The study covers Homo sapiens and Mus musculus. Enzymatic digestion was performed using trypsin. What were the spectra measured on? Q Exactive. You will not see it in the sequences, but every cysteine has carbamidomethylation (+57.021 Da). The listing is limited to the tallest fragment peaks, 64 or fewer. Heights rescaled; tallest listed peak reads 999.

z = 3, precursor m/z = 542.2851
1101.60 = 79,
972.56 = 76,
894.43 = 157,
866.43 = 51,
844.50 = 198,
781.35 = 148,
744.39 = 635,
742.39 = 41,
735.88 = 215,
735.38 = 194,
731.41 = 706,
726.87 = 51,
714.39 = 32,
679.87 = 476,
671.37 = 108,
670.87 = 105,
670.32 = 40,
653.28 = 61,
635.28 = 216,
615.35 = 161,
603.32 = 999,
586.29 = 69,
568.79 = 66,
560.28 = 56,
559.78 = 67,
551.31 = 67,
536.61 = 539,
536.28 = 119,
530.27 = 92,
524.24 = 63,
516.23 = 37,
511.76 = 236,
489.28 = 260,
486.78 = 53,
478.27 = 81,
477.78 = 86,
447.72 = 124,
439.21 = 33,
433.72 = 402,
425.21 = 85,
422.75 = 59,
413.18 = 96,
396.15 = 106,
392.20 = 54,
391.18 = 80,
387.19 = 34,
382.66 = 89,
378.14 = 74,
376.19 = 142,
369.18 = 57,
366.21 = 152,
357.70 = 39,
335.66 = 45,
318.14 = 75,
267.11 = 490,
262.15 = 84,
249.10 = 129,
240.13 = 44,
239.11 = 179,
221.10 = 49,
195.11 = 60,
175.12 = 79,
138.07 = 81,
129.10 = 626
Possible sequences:
* HQ[Deamidated]EKEQIKNLNSR, 99%
Modifications: deamidation on Q2
Calculated monoisotopic mass: 1623.8329 Da
Precursor mass error: +0.4 ppm
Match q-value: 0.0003
Annotation:
175.12  y(1)
239.11  a(2)
249.10  b(2)-H2O
262.15  y(2)
267.11  b(2)
318.14  b(5)-H2O²⁺
357.70  y(6)-NH3²⁺
366.21  y(6)²⁺
369.18  Q[Deamidated]EK-H2O internal
376.19  y(3)
378.14  b(3)-H2O
382.66  b(6)-NH3²⁺
387.19  Q[Deamidated]EK internal
391.18  b(6)²⁺
396.15  b(3)
422.75  y(7)²⁺
439.21  b(7)-NH3²⁺
447.72  b(7)²⁺
477.78  y(8)-H2O²⁺
478.27  y(8)-NH3²⁺
486.78  y(8)²⁺
489.28  y(4)
511.76  b(8)²⁺
516.23  Q[Deamidated]EKE internal
524.24  b(4)
536.28  p-H2O³⁺
536.61  p-NH3³⁺
551.31  y(9)²⁺
559.78  b(9)-H2O²⁺
560.28  b(9)-NH3²⁺
568.79  b(9)²⁺
586.29  y(5)-NH3
603.32  y(5)
615.35  y(10)²⁺
635.28  b(5)-H2O
653.28  b(5)
670.87  y(11)-H2O²⁺
671.37  y(11)-H2O²⁺ iso1
679.87  y(11)²⁺
714.39  y(6)-NH3
731.41  y(6)
735.38  y(12)-H2O²⁺
735.88  y(12)-NH3²⁺
744.39  y(12)²⁺
781.35  b(6)
844.50  y(7)
866.43  a(7)
894.43  b(7)
972.56  y(8)
1101.60  y(9)